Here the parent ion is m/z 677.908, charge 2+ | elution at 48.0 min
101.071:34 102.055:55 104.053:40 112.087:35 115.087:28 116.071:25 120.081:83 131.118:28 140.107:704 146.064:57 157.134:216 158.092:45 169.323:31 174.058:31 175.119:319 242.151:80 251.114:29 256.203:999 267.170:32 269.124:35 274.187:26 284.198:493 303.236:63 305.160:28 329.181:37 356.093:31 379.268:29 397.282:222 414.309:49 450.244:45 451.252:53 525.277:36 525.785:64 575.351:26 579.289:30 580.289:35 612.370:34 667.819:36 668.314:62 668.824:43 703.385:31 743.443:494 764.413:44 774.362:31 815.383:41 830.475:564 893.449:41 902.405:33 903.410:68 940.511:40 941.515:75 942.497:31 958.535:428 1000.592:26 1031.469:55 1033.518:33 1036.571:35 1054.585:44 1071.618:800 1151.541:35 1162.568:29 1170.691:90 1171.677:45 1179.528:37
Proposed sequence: K[+56.0262]VLQSPATTVVR, 90%
Elemental formula: C60H107N17O18 | Share of listed intensity explained: 68% | Cleavages seen: 8 of 11 | Protein: Polyribonucleotide nucleotidyltransferase 1, mitochondrial (PNPT1, Q8TCS8) | Location: 750-761 | Taxon: Homo sapiens | Observed mass: 1353.801 Da | Residues whose order the peaks leave open: P6-A7, T8-V10
What each peak is:
- imm(Q), 101.071
- imm(R-NH3), 112.087
- a1, 157.134
- y1-NH3, 158.092
- y1, 175.119
- LQ internal, 242.151
- a2, 256.203
- b2-NH3, 267.170
- y2, 274.187
- b2, 284.198
- LQS internal, 329.181
- b3-H2O, 379.268
- b3, 397.282
- y5, 575.351
- b5, 612.370
- y7, 743.443
- y8, 830.475
- y9-NH3, 941.515
- y9, 958.535
- y10-NH3, 1054.585
- y10, 1071.618
- y11, 1170.691

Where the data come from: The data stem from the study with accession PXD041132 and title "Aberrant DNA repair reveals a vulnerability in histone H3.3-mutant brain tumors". The analysed material came from Homo sapiens. Total extracts run on SDS-PAGE; histone and SNAP-H3.3 bands excised, propionylated, trypsin digested, C8 StageTip cleaned; C18 nanoLC 50-min gradient, Q Exactive HF DDA top10. Sample conditions: strain: U2OS; material: cells (histone gel bands from total extract). Digestion of the proteins employed trypsin. Instrument used: Q Exactive HF. Fragmentation used: HCD.